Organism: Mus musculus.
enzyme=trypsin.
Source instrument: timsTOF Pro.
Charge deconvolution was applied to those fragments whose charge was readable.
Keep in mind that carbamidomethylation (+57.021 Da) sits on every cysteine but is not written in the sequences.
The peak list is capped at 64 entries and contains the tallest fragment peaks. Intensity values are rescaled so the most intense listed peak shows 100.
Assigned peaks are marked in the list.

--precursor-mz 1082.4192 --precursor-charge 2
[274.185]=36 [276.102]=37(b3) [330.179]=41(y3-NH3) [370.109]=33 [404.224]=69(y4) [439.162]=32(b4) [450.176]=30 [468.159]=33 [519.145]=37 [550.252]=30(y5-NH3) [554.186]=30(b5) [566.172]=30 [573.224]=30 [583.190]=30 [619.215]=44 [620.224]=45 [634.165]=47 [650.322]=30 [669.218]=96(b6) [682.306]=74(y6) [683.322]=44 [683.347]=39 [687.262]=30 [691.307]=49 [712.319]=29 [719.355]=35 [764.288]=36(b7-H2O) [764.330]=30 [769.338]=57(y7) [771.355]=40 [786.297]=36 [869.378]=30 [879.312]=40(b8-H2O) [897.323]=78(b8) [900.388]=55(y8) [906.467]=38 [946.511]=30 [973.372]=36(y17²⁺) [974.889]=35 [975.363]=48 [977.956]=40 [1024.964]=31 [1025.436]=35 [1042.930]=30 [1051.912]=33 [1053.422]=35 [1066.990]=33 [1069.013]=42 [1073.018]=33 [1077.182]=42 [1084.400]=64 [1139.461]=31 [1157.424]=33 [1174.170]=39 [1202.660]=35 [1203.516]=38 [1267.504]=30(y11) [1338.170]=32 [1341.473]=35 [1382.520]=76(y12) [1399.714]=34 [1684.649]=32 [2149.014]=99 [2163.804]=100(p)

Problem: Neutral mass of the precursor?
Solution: With 1.00728 as the proton mass, (m/z − 1.00728) × 2 = 2162.824 Da.

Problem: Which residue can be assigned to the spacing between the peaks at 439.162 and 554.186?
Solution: The residue matching the gap of 115.024 is aspartate (D), residue mass 115.027.

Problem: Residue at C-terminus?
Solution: Arginine, i.e. R.

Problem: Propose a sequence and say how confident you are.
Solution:
#1 SMGYDDLDYGM[+15.9949]MSDYGTAR, probability 95%